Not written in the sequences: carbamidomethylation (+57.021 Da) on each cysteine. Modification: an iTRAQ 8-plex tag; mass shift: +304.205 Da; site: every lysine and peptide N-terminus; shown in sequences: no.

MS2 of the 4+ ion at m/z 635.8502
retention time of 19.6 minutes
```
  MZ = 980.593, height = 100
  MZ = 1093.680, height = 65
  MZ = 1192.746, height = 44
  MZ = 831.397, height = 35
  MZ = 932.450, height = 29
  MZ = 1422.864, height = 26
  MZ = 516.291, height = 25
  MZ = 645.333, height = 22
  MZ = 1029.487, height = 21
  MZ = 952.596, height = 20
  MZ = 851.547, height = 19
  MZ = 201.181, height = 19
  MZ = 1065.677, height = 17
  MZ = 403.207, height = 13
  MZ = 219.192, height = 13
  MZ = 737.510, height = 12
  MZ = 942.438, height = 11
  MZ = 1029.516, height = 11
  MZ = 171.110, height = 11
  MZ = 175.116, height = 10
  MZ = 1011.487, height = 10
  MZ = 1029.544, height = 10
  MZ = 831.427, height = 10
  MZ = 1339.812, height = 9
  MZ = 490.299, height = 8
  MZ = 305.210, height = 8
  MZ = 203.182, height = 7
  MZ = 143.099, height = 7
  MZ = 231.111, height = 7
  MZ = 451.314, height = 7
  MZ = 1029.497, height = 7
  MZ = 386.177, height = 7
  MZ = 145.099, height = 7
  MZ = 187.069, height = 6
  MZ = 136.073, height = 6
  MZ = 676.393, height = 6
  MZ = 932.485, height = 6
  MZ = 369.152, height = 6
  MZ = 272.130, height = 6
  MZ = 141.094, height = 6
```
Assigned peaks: y1 +R at 175.116, y3 +NN at 403.207, y4 +I at 516.291, y5 +E at 645.333, y7 +GE at 831.397, y8 +T at 932.450, y9 +P at 1029.497, b1 +K at 737.510, b2 +N at 851.547, b3 +E at 980.593, b4 +I at 1093.680, b5 +V at 1192.746, b6 +F at 1339.812, y2-NH3 at 272.130, y3-NH3 at 386.177, y9-H2O at 1011.487, b7-H2O at 1422.864, a3 at 952.596, int. GE at 187.069, whole tag at 305.210
Leading candidate: KNEIVFTAPTGEEINNR
Match probability: 0.99
Modified residues: only the fixed ones
Monoisotopic mass: 2539.3856 Da
Backbone bonds with an ion: 13 of 16
Observed mass: 2539.372 Da

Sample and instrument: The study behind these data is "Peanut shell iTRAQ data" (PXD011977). Source species: Arachis hypogaea. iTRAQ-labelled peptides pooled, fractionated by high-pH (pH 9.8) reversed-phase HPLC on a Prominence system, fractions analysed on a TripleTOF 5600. Conditions of this sample: run type: fraction series; material: shell; extract: high-pH reversed-phase peptide fraction; itraq channels: mixed treatment conditions. Protein digestion was performed with trypsin. Instrument = TripleTOF 5600.